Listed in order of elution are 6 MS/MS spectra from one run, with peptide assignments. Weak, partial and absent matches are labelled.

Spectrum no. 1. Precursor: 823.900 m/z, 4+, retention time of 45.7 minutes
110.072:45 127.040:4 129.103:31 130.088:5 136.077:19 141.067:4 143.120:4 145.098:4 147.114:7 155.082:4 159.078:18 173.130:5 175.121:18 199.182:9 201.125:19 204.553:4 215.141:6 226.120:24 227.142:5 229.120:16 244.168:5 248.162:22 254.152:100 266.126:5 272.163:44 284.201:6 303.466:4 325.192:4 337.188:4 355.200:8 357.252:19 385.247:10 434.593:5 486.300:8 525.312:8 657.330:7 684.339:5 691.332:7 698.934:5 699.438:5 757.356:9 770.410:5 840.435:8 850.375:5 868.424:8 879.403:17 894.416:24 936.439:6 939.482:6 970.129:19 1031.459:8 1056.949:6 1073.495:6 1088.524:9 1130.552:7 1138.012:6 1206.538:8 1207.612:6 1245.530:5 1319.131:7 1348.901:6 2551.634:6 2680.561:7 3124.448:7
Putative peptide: ASLLTGLPQHQ(+0.98)NGMYGLHQDVHHFNSFDK, probability 50% / ASLLTGLPQHQN(+0.98)GMYGLHQDVHHFNSFDK, probability 30% / ASLLTGLPQHQNGMYGLHQDVHHFNSFDK with an M+1 precursor, probability 5%
Interpreted peaks, taking the likeliest candidate: 110.072 = imm(H), 129.103 = y1-H2O, 130.088 = y1-NH3, 136.077 = imm(Y), 141.067 = b2-H2O, 147.114 = y1, 159.078 = b2, 173.130 = internal SL-CO, 201.125 = internal SL, 215.141 = internal LT, 226.120 = internal PQ, 244.168 = a3, 254.152 = b3-H2O, 266.126 = internal QH, 272.163 = b3, 357.252 = a4, 385.247 = b4, 486.300 = b5, 525.312 = b6-H2O, 757.356 = y6, 894.416 = y7, 936.439 = y24 3+, 970.129 = y25 3+, 1031.459 = y8, 1073.495 = y18 2+, 1130.552 = y9, 1138.012 = y19 2+, 1206.538 = y20 2+

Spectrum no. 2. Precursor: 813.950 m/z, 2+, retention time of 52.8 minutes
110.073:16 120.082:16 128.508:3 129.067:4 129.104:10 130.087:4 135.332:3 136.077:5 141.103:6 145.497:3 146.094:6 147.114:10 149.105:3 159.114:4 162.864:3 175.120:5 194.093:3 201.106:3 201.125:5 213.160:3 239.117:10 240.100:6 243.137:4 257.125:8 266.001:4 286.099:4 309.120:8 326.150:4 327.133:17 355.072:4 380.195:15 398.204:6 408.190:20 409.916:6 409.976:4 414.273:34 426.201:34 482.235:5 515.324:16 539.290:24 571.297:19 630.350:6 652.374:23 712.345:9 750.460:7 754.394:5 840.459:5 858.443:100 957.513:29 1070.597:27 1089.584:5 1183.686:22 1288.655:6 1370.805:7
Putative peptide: QQSVLLVPMDTPGIK with an M+1 precursor, probability 90%
Mods: none
Interpreted peaks: 129.104 = y1-H2O, 130.087 = y1-NH3, 147.114 = y1, 213.160 = internal VL, 239.117 = b2-H2O, 240.100 = b2-NH3, 257.125 = b2, 326.150 = b3-H2O, 327.133 = b3-NH3, 414.273 = y4, 426.201 = b4-NH3, 515.324 = y5, 539.290 = b5-NH3, 630.350 = y6, 652.374 = b6-NH3, 750.460 = b7-H2O, 858.443 = y8, 957.513 = y9, 1070.597 = y10, 1183.686 = y11

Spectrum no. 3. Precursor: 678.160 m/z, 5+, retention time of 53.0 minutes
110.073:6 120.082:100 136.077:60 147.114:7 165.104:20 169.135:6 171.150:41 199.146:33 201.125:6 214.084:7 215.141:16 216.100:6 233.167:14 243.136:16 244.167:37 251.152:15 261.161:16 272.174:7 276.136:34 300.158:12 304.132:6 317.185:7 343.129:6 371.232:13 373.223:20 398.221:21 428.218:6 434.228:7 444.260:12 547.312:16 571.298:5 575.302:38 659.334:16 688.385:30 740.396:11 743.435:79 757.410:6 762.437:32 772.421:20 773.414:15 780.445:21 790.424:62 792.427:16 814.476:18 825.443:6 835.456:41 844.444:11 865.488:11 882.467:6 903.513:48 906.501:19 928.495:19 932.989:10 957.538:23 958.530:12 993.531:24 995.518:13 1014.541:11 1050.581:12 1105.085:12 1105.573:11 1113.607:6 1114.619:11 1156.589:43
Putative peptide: GPHLANSILFQSSGLTNGIIEEKDIHEELPK, probability 90%
Mods: none
Interpreted peaks: 110.073 = imm(H), 120.082 = imm(F), 147.114 = y1, 244.167 = y2, 659.334 = b7-H2O, 740.396 = y12 2+, 762.437 = a8, 772.421 = b8-H2O, 773.414 = b8-NH3, 790.424 = b8, 825.443 = y14 2+, 865.488 = y7, 882.467 = y15 2+, 903.513 = b9, 932.989 = y16 2+, 1050.581 = b10, 1105.085 = y20 2+

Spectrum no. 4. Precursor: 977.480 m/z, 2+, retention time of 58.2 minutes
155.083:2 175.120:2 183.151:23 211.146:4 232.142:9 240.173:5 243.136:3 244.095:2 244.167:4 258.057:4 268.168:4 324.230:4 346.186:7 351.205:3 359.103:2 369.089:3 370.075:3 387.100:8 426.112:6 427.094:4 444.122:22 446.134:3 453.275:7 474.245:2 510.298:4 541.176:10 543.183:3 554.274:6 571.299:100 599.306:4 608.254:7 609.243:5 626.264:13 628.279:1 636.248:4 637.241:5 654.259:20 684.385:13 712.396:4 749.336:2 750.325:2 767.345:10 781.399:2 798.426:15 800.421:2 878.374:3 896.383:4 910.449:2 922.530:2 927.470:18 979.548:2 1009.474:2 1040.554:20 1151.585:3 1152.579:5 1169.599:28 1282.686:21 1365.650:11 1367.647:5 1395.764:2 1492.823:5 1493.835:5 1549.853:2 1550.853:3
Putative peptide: C(+57.02)NEGPILELENLPQNGR with an M+1 precursor, probability 90%
Mods: carbamidomethylation on C1
Interpreted peaks: 155.083 = internal GP, 175.120 = y1, 183.151 = internal PI-CO, 211.146 = internal PI, 232.142 = y2, 243.136 = internal LE, 244.095 = internal NE, 258.057 = b2-NH3, 268.168 = internal GPI, 324.230 = internal PIL, 346.186 = y3, 387.100 = b3-NH3, 444.122 = b4-NH3, 453.275 = internal PILE, 474.245 = y4, 541.176 = b5-NH3, 554.274 = y5-NH3, 571.299 = y5, 654.259 = b6-NH3, 684.385 = y6, 767.345 = b7-NH3, 781.399 = y7-NH3, 798.426 = y7, 896.383 = b8-NH3, 910.449 = y8-NH3, 927.470 = y8, 1009.474 = b9-NH3, 1040.554 = y9, 1151.585 = y10-H2O, 1152.579 = y10-NH3, 1169.599 = y10, 1282.686 = y11, 1365.650 = b12-NH3, 1395.764 = y12, 1492.823 = y13, 1493.835 = y13 isotope, 1549.853 = y14, 1550.853 = y14 isotope

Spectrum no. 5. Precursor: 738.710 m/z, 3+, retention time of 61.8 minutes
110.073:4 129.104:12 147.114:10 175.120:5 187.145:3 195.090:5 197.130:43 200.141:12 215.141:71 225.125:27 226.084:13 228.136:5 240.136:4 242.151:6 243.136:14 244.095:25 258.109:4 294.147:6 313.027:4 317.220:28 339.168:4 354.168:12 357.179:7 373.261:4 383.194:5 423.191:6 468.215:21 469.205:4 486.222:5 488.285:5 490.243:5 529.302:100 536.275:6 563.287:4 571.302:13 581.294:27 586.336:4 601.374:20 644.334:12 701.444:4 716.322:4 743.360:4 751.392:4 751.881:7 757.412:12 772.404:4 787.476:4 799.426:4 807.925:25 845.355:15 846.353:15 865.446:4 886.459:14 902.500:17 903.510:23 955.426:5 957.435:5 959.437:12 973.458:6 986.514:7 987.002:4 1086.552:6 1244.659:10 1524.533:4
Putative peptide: ELENIIQETEKELDPDGLK with an M+1 precursor, probability 50% / ELENIIQ(+0.98)ETEKELDPDGLK, probability 40%
Interpreted peaks, taking the likeliest candidate: 129.104 = y1-H2O, 147.114 = y1, 200.141 = internal NI-CO, 215.141 = a2, 225.125 = b2-H2O, 226.084 = internal EN-H2O, 228.136 = internal NI, 242.151 = internal IQ, 243.136 = b2, 244.095 = internal EN, 258.109 = internal QE, 317.220 = y3, 339.168 = internal LEN-H2O, 354.168 = b3-H2O, 357.179 = internal LEN, 383.194 = internal PDGL, 468.215 = b4-H2O, 469.205 = b4-NH3, 486.222 = b4, 529.302 = y5, 563.287 = y10-H2O 2+, 581.294 = b5-H2O, 644.334 = y6, 751.392 = y13 2+, 757.412 = y7, 807.925 = y14 2+, 886.459 = y8, 1244.659 = y11

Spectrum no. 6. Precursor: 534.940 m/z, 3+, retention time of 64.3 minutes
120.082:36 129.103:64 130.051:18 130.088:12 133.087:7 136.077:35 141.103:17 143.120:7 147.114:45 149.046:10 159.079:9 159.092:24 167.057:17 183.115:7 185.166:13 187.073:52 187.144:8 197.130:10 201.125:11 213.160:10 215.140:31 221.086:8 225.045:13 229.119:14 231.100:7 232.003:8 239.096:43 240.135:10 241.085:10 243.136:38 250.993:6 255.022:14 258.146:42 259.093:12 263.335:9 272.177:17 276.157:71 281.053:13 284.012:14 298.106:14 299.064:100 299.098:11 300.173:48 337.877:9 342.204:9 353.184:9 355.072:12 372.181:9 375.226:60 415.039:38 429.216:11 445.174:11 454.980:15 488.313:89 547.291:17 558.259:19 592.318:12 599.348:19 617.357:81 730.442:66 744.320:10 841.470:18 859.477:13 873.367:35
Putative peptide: LWEEGEELELVEK, probability 90%
Mods: none
Interpreted peaks: 129.103 = y1-H2O, 130.088 = y1-NH3, 147.114 = y1, 159.079 = internal EG-CO, 159.092 = imm(W), 185.166 = internal LV-CO, 187.073 = internal EG, 201.125 = internal VE-CO, 213.160 = internal LV, 215.140 = internal EL-CO, 229.119 = internal VE, 231.100 = internal EE-CO, 241.085 = internal EE-H2O, 243.136 = internal EL, 258.146 = y2-H2O, 259.093 = internal EE, 272.177 = a2, 276.157 = y2, 300.173 = b2, 342.204 = internal ELV, 372.181 = internal EEL, 375.226 = y3, 429.216 = b3, 445.174 = internal WEE, 488.313 = y4, 558.259 = b4, 599.348 = y5-H2O, 617.357 = y5, 730.442 = y6, 744.320 = b6, 841.470 = y7-H2O, 859.477 = y7, 873.367 = b7

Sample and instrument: The biological source of the sample is Homo sapiens. Protein digestion was performed with trypsin. Tandem mass spectra were obtained by HCD.